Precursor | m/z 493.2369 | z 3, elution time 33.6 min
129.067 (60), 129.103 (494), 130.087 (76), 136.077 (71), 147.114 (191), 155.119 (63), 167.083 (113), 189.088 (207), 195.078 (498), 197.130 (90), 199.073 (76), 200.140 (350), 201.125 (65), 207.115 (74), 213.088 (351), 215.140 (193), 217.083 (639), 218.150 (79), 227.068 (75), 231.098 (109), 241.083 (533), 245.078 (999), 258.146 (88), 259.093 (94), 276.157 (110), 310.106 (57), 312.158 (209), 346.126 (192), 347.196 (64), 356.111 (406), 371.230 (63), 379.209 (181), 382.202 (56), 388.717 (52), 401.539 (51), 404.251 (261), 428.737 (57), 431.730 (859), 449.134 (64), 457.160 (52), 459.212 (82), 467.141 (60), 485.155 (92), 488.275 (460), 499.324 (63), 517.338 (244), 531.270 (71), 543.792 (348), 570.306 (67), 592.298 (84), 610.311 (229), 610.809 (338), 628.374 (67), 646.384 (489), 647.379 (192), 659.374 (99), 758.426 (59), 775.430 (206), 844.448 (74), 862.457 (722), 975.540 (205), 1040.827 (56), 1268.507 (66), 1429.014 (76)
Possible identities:
1. EEDEISEELKEK, 0.99
Precursor error: +3.9 ppm
Matched intensity: 73%
Backbone bonds with an ion: 9 of 11
Source protein: Nucleosome assembly protein 1-like 1 (NAP1L1, P55209)
Taxon: Homo sapiens
Neutral mass: 1476.689 Da
Interpreted peaks: [(245.078, "int. ED"), (431.730, "y7^2+"), (862.457, "y7"), (217.083, "int. SE"), (241.083, "b2-H2O"), (129.103, "y1-H2O"), (646.384, "y5"), (488.275, "y8^2+"), (356.111, "b3-H2O"), (543.792, "y9-H2O^2+"), (610.809, "y10^2+ isotope"), (404.251, "y3"), (517.338, "y4"), (610.311, "y10^2+"), (189.088, "int. SE-CO"), (775.430, "y6"), (975.540, "y8"), (346.126, "a3"), (147.114, "y1"), (379.209, "y6-H2O^2+"), (276.157, "y2"), (231.098, "a2"), (259.093, "b2"), (485.155, "b4-H2O"), (258.146, "y2-H2O"), (459.212, "int. EISE"), (130.087, "y1-NH3"), (199.073, "int. SE-H2O"), (227.068, "int. ED-H2O"), (844.448, "y7-H2O"), (628.374, "y5-H2O"), (201.125, "int. IS"), (371.230, "int. ELK"), (499.324, "y4-H2O")]

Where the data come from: Derived from Homo sapiens. Precursor fragmentation: HCD.